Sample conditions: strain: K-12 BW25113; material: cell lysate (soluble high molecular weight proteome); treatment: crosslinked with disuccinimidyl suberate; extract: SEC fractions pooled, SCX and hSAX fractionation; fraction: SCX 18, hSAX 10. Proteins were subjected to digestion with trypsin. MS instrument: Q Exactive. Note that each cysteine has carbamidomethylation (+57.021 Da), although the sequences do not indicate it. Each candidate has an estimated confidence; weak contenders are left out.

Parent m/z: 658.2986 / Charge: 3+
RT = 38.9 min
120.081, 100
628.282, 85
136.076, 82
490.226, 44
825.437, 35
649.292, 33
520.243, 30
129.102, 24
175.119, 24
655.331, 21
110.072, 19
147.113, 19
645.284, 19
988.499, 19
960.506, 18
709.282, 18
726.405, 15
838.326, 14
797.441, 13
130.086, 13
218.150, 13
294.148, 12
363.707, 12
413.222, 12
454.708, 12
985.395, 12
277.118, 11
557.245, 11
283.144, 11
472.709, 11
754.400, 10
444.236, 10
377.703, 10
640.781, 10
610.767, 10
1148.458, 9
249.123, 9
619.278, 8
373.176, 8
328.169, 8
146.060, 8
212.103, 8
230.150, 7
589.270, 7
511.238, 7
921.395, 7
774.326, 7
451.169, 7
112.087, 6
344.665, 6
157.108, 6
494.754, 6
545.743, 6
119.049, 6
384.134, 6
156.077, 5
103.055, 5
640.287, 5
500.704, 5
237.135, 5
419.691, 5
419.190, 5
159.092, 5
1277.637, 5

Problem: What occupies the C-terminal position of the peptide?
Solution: Lysine [K].

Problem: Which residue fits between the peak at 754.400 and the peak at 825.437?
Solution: The difference is 71.037, which corresponds to alanine (A), residue mass 71.037.

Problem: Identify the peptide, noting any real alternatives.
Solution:
  TWRPNVAYFEGDNEM[Oxidation]K (99%)

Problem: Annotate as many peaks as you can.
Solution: imm. R-NH3 112.087; imm. F 120.081; y1-H2O 129.102; y1-NH3 130.086; imm. Y 136.076; y1 147.113; imm. W 159.092; internal PN 212.103; y2-CH4SO 230.150; y2-NH3 277.118; y2 294.148; b5^2+ 328.169; b6^2+ 377.703; b7^2+ 413.222; b3 444.236; b8^2+ 494.754; y6-CH4SO 645.284; b5 655.331; y6 709.282; a6 726.405; b6 754.400; y7-CH4SO 774.326; a7 797.441; b7 825.437; y7 838.326; y8-CH4SO 921.395; a8 960.506; y8 985.395; b8 988.499; y9 1148.458

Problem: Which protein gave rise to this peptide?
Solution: Aspartate 1-decarboxylase (panD, P0A792), residues 100 to 115.

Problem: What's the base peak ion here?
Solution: That peak, m/z 120.081, is imm. F: the immonium ion of phenylalanine.

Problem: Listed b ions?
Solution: b3, b5, b6, b7 and b8.